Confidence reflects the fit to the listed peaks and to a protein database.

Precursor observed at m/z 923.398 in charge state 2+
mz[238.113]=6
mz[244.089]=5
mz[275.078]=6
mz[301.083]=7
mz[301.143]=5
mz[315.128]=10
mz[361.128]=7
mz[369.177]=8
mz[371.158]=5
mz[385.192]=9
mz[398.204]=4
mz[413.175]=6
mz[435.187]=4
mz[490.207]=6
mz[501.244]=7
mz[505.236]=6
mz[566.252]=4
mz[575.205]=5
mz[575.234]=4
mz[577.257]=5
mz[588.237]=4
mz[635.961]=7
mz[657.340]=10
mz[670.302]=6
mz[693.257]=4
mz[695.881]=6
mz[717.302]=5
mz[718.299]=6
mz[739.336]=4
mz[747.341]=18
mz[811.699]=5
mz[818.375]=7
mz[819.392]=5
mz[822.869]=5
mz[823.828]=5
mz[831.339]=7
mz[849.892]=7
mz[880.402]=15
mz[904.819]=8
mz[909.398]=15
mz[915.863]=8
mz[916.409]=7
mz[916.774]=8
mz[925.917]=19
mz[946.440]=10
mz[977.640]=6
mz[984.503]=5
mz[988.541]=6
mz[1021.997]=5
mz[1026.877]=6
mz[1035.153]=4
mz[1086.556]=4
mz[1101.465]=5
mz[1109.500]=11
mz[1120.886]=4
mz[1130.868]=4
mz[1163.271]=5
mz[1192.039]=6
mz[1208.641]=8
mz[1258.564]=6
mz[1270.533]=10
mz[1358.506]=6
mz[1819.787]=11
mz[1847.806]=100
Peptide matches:
- GDAAVYC(cam)YQAEAGEWR: 0.90
PTMs: carbamidomethylation on C7; Explained intensity: 13%; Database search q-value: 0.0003; Protein: Kelch repeat and BTB domain-containing protein 11 (Kbtbd11, Q8BNW9); Location: 329-344; Observed mass: 1844.781 Da; Stretches of unproven order: G1-A3, V5-Y6, E11-R16
Labelled peaks: 747.341 [y6] | 1109.500 [y9] | 946.440 [y8] | 315.128 [b4] | 818.375 [y7] | 244.089 [b3] | 577.257 [b6]

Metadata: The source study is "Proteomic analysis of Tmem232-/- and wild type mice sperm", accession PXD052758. organism=Mus musculus. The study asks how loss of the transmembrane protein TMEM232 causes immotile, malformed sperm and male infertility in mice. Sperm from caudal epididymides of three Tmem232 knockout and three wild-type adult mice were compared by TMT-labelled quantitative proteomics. Cleaved with trypsin. Acquired on timsTOF Pro. Multiply charged fragments may be listed at their singly charged m/z, since the data were charge-deconvoluted.